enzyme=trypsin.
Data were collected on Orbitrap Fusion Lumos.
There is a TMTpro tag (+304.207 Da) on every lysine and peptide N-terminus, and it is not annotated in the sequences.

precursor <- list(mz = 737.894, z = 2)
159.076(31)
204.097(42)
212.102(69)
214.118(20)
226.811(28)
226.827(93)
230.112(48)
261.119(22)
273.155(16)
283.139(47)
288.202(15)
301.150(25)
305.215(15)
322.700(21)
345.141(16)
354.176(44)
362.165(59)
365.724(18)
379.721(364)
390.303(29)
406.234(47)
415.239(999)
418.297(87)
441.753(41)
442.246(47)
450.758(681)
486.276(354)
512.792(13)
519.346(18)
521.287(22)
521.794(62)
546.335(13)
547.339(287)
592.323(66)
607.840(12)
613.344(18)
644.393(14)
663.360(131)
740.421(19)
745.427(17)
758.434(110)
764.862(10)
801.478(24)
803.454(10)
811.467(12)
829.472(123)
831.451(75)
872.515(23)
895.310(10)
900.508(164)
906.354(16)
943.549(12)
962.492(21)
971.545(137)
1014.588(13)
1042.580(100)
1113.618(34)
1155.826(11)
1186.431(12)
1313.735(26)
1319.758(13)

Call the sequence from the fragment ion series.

The precursor ion at m/z 737.894 carries charge 2+, so its neutral mass is 1473.773 Da.

The y ladder begins at 19.018 (water plus a proton) and is read from the C-terminus:
y2 204.097: +185.079 = a mass that would fit A + N, or G + Q
y3 261.119: +57.022 = G
y4 362.165: +101.046 = T
Step from the last y ion to MH+: 1112.62 = a gap of unknown composition

b ladder, read from the N-terminal end, beginning with a proton (1.007):
b1 418.297: +417.290 = L/I with the terminal +304.21
b2 547.339: +129.042 = E
b3 644.393: +97.054 = P
b4 758.434: +114.041 = N
b5 829.472: +71.038 = A
b6 900.508: +71.036 = A
b7 971.545: +71.037 = A
b8 1042.580: +71.035 = A
b9 1113.618: +71.038 = A

The steps fix LEPNAAAAATG[185.079 Da], where a mass stands for residues that they leave open. I and L are not distinguished.

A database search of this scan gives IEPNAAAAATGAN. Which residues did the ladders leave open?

The gap of 185.079 is AN, calculated 185.080.
Total: 1473.775 Da calculated, 1473.773 Da from the precursor.

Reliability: 0.99
Peak identities: 204.097: y2, 261.119: y3, 362.165: y4, 418.297: b1, 547.339: b2, 644.393: b3, 758.434: b4, 829.472: b5, 900.508: b6, 971.545: b7, 1042.580: b8, 1113.618: b9, 345.141: y4-NH3, 740.421: b4-H2O, 811.467: b5-H2O, 390.303: a1, 519.346: a2, 801.478: a5, 872.515: a6, 943.549: a7, 1014.588: a8, 212.102: internal-ATG-H2O, 214.118: internal-AAA, 230.112: internal-ATG, 283.139: internal-PNA, 301.150: internal-AATG, 354.176: internal-PNAA, 305.215: cleaved tag